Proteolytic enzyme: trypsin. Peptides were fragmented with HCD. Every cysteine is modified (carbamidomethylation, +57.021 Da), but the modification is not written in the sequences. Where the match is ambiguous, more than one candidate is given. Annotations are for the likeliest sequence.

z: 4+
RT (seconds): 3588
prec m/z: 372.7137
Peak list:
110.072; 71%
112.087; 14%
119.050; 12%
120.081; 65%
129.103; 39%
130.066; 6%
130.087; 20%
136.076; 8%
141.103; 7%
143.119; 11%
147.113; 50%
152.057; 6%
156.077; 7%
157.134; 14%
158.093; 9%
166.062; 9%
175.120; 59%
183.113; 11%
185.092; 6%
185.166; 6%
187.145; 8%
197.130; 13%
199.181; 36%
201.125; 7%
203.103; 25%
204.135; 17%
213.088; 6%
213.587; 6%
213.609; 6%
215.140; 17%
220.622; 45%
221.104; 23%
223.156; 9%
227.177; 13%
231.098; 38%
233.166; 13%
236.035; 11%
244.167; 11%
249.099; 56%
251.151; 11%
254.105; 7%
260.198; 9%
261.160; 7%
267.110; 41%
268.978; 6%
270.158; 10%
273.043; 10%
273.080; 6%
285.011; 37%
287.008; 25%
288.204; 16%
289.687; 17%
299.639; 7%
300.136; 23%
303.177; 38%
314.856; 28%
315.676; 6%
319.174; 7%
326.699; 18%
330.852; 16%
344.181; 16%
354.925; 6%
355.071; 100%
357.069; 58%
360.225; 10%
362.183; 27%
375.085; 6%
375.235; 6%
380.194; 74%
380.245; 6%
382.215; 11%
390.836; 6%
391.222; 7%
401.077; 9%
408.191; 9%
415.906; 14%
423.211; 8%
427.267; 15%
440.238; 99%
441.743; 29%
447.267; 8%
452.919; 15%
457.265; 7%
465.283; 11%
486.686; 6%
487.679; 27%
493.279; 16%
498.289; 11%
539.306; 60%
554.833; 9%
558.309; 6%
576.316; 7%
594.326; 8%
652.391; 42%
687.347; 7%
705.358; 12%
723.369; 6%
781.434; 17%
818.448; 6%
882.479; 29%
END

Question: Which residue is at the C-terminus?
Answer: R (arginine).

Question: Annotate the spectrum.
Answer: immonium H at 110.07, immonium R-NH3 at 112.09, y1-NH3 at 158.09, y1 at 175.12, a2 at 215.14, y3²⁺ at 220.62, y4²⁺ at 270.16, y2 at 303.18, y5²⁺ at 326.70, int ITE at 344.18, b3-H2O at 362.18, b3 at 380.19, y6-H2O²⁺ at 382.22, y6²⁺ at 391.22, y10³⁺ at 415.91, y3-NH3 at 423.21, y3 at 440.24, y7²⁺ at 441.74, int LITE at 457.27, a4 at 465.28, b4 at 493.28, y8²⁺ at 498.29, y4 at 539.31, y9²⁺ at 554.83, y5 at 652.39, y6 at 781.43, b7-H2O at 818.45, y7 at 882.48

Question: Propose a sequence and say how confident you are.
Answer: LEHLITELVHQR
Chance of being right: 0.99

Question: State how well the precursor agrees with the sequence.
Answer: The calculated value is m/z 372.7137, and the resulting error is +0.1 ppm.